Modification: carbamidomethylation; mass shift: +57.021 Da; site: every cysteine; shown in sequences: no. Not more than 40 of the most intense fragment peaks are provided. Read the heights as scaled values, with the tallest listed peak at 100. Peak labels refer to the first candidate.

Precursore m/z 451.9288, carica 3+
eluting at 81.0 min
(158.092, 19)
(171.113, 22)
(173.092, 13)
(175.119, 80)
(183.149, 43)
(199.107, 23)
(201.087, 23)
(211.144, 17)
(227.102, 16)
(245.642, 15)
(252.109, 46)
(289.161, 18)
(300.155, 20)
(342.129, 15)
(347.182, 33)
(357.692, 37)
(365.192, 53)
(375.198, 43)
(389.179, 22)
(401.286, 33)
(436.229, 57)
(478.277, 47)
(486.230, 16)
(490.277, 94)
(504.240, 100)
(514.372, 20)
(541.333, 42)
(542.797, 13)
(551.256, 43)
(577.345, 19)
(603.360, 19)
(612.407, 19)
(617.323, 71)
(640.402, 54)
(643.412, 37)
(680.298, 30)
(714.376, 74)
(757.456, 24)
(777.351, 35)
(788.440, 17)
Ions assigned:
158.092	y1-NH3+
175.119	y1+
300.155	internal GLE
357.692	y6++
375.198	y3+
486.230	y4-H2O+
504.240	y4+
541.333	b5+
612.407	a6+
617.323	y5+
640.402	b6+
714.376	y6+
First choice: KLGLEVPLEAER
Posterior probability: 99%
Formula: C60H104N16O19
Precursor error: -1.3 ppm
Intensity explained: 40%
Bond coverage: 6 of 11
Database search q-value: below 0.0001
From protein: Oxidoreductase, FAD-binding protein (SPO3666, Q5LM97)
Protein positions: 264-275
Taxon: Ruegeria pomeroyi
Neutral mass: 1352.765 Da

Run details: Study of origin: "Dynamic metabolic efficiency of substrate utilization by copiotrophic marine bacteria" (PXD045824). The study's record names Alteromonas macleodii and Ruegeria pomeroyi DSS-3. Experimental condition: strain: DSS-3; material: cells; medium: acetate. Peptides were produced with trypsin as the protease. The peptides were measured on Orbitrap Fusion.